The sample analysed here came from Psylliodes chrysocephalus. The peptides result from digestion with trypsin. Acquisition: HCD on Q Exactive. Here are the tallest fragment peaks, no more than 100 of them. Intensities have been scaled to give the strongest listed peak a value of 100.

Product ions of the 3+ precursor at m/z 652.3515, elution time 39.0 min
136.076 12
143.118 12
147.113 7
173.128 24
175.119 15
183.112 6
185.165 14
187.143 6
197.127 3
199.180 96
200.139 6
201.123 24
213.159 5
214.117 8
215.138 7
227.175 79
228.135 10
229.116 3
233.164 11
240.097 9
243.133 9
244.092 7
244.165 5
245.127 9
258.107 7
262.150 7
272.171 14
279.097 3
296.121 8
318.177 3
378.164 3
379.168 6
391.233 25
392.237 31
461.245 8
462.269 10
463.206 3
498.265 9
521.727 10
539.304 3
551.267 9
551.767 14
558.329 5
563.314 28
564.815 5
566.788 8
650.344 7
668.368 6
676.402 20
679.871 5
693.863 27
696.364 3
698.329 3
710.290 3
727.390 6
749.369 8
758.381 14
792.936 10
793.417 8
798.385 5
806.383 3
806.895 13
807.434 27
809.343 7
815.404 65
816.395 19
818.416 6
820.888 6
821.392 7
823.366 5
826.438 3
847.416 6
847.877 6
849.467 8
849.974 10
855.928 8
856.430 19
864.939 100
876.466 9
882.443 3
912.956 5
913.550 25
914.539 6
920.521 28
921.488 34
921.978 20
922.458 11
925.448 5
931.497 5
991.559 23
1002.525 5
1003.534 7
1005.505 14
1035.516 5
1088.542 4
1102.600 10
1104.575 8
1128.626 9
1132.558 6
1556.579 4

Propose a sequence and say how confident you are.
1. ILVNESGNHALMITTVSR (secure, 99%)

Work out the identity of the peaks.
173.128 = int TV-28, 175.119 = y1, 183.112 = int TV-18, 185.165 = int LV-28, 187.143 = int IT-28, 197.127 = int IT-18, 199.180 = a2, 201.123 = int TV, 213.159 = int LV, 214.117 = int VN, 215.138 = int IT, 227.175 = b2, 244.092 = int NE, 245.127 = y2-17, 262.150 = y2, 462.269 = y4, 563.314 = y5, 564.815 = y10(2+), 650.344 = y12(2+), 676.402 = y6, 693.863 = y13(2+), 696.364 = b7-17, 749.369 = y14-18(2+), 758.381 = y14(2+), 806.895 = y15-17(2+), 807.434 = y7, 815.404 = y15(2+), 855.928 = y16-18(2+), 856.430 = y16-17(2+), 864.939 = y16(2+), 882.443 = b17-17(2+), 912.956 = y17-17(2+), 920.521 = y8, 921.488 = y17(2+), 991.559 = y9, 1035.516 = b10, 1128.626 = y10

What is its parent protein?
Titin (PSYICH_LOCUS13344, A0A9P0D1M7), residues 400 to 417.

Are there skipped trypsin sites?
Zero missed sites.